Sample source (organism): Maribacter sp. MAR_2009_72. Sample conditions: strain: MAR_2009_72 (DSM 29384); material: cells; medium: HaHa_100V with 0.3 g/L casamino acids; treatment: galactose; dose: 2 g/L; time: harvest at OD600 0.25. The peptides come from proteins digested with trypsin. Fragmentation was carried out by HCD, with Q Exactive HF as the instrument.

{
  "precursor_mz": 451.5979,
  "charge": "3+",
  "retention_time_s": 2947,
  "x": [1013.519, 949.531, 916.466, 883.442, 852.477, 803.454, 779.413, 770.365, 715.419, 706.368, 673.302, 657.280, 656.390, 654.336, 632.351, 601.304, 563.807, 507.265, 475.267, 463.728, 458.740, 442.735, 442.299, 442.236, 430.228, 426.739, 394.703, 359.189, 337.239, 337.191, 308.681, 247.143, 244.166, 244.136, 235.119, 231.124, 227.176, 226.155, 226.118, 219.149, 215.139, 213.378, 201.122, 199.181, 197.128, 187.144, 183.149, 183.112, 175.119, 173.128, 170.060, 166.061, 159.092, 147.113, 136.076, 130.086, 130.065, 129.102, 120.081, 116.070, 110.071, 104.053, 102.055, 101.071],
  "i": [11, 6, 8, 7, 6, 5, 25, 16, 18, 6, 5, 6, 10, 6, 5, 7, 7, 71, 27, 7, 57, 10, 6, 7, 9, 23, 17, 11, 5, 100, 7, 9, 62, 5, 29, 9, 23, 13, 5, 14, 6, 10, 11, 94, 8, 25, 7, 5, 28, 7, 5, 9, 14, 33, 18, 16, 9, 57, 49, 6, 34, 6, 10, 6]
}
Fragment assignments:
y1 +K 147.11
y2 +P 244.17
y5 +M[Oxidation]QL 632.35
y6 +F 779.41
y7 +H 916.47
y7^2+ 458.74
y8 +P 1013.52
y8^2+ 507.27
y9^2+ +L 563.81
b2 +LL 227.18
y1-H2O 129.10
y1-NH3 130.09
y2-H2O 226.16
y7-CH4SO 852.48
y7-CH4SO^2+ 426.74
y8-CH4SO 949.53
y8-CH4SO^2+ 475.27
a2 199.18
int. PH 235.12
int. PHFM[Oxidation]Q 657.28
int. PHFM[Oxidation]QL 770.37
imm Q 101.07
imm M 104.05
imm H 110.07
imm F 120.08
Suggested sequence: LLLPHFM[Oxidation]QLPK (prob. 99%)
Formula: C65H105N15O14S; Explained intensity: 60%; Bonds covered: 7 of 10; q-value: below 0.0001; Observed mass: 1351.772 Da; Order not fixed by the main ion series: M7-L9